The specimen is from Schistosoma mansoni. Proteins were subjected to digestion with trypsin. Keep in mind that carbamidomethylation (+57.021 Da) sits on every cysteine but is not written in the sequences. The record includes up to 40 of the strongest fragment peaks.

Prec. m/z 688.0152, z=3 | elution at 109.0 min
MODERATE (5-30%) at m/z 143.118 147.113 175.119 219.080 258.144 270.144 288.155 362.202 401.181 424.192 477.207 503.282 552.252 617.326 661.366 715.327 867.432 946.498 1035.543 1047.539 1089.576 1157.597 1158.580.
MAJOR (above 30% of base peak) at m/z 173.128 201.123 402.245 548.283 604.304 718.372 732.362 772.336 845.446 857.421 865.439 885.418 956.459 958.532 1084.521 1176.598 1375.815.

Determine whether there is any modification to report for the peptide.
No modifications to list.

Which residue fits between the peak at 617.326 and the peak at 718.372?
Spacing 101.046 -> threonine (T), residue mass 101.048.

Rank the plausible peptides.
ANHTQYGLAAGIFTNNLEK
Probability: 0.99

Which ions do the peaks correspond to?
{"y1": 147.113, "y2-H2O": 258.144, "b4": 424.192, "int. FTNN": 477.207, "y4": 503.282, "b5": 552.252, "y5": 617.326, "y6": 718.372, "b7": 772.336, "a8": 857.421, "y7": 865.439, "b8": 885.418, "b9": 956.459, "y9": 1035.543, "b11": 1084.521}
Probably mixed in: SLSMLLQSDVGAR/2 at m/z 688.86, with y1 175.119, b2 201.123, b3 288.155, y4 402.245, y6 604.304, y7 732.362, y8 845.446, y9 958.532, y10 1089.576, y11 1176.598